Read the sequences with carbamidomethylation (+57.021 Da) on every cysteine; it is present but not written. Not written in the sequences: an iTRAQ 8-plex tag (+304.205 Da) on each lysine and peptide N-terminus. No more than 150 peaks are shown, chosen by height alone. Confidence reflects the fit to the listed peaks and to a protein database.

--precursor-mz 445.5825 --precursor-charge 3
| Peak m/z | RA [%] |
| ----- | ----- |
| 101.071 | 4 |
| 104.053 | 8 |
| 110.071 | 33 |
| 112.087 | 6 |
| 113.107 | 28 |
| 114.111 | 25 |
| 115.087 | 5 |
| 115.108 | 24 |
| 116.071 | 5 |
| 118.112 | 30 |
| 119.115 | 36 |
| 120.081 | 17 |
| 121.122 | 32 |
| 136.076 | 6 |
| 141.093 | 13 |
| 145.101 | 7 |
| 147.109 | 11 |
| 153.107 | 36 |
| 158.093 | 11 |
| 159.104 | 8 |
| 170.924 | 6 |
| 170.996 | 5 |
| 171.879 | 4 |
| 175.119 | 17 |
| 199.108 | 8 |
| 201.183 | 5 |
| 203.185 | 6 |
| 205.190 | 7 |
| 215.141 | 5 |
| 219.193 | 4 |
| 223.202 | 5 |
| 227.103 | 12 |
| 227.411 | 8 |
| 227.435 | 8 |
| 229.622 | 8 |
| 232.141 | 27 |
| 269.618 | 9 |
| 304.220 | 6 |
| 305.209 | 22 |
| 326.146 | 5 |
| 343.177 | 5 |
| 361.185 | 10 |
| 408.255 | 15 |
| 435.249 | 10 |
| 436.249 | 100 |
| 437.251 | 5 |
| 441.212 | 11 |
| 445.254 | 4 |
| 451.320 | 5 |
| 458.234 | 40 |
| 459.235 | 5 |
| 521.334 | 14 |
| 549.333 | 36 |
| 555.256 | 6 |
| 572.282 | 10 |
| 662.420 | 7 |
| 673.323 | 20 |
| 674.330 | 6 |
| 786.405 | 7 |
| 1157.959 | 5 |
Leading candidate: MILTNPEGR 0.99
Modified residues: only the fixed ones
Molecular formula: C50[13C]7H99N16[15N]O17S
Calculated monoisotopic mass: 1333.7331 Da
Explained intensity: 68%
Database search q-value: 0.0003
Precursor neutral mass: 1333.726 Da
Order not fixed by the main ion series: none
Peak annotations:
y1+: 175.119
y2+: 232.141
y3+: 361.185
y4+: 458.234
y4++: 229.622
y5+: 572.282
y6+: 673.323
y7+: 786.405
b1+: 436.249
b2+: 549.333
b3+: 662.420
y1-NH3+: 158.093
y3-H2O+: 343.177
y4-NH3+: 441.212
y5-NH3+: 555.256
a1+: 408.255
a2+: 521.334
int(PE-CO): 199.108
int(LT): 215.141
int(PE): 227.103
imm(M): 104.053
imm(R-NH3): 112.087
reporter: 113.107
reporter: 114.111
reporter: 115.108
reporter: 118.112
reporter: 119.115
reporter: 121.122
b1+ iso1: 437.251
y4+ iso1: 459.235
y6+ iso1: 674.330

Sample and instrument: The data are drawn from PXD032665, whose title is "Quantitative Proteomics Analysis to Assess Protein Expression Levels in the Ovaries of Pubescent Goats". The sample was sourced from Capra hircus. The sample: strain: Anhui white goat; material: ovary; itraq mix: prepubertal and pubertal ovaries. Proteolytic enzyme: trypsin. The instrument was Q Exactive HF.